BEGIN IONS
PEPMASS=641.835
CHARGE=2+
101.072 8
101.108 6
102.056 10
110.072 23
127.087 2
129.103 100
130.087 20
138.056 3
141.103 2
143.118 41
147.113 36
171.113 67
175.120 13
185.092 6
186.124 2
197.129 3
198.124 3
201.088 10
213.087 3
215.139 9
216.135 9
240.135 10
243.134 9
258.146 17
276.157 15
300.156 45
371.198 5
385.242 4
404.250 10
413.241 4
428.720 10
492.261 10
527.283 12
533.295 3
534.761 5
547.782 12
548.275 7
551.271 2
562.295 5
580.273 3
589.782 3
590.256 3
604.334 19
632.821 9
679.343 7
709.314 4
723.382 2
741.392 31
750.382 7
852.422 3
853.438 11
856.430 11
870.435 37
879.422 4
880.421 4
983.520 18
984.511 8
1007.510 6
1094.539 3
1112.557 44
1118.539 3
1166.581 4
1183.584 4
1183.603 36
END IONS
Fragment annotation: 101.108 [immonium K], 102.056 [immonium E], 110.072 [immonium H], 129.103 [y1-H2O], 130.087 [y1-NH3], 143.118 [a2], 147.113 [y1], 171.113 [b2], 201.088 [int AE], 215.139 [int EI-CO], 243.134 [int EI], 258.146 [y2-H2O], 276.157 [y2], 300.156 [b3], 371.198 [y6²⁺], 404.250 [y3], 413.241 [b4], 492.261 [y8²⁺], 533.295 [y4], 547.782 [y9-H2O²⁺], 548.275 [y9-NH3²⁺], 604.334 [y5], 679.343 [b6], 723.382 [y6-H2O], 741.392 [y6], 750.382 [b7], 852.422 [y7-H2O], 870.435 [y7], 879.422 [b8], 880.421 [b8 iso1], 983.520 [y8], 1007.510 [b9], 1094.539 [y9-H2O], 1112.557 [y9], 1118.539 [b10-H2O], 1166.581 [y10-NH3], 1183.603 [y10]
Best hit: VAEIEHAEKEK, probability 99%
Modified residues: none
Chemical formula: C55H91N15O20
Calculated mass: 1281.6565 Da
Bonds covered: 10 of 10
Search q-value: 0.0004
From protein: T-complex protein 1 subunit beta (Cct2, P80314)
Position in protein: 264-274
Protein's organism: Mus musculus
Precursor neutral mass: 1281.655 Da

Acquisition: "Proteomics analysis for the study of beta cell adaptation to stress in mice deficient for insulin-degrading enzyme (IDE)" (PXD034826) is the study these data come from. The sample comes from Mus musculus. Islets (~100 per mouse) lysed in RIPA, ethanol-precipitated, reduced/alkylated (TCEP/CAA), trypsin digested; nanoLC on 50 cm C18 column, 180 min gradient, Q Exactive Plus, top-10 data-dependent HCD, triplicate injections. Sample details: strain: NOD; material: pancreatic islets. For digestion, trypsin was used. Multiply charged fragments may be listed at their singly charged m/z, since the data were charge-deconvoluted.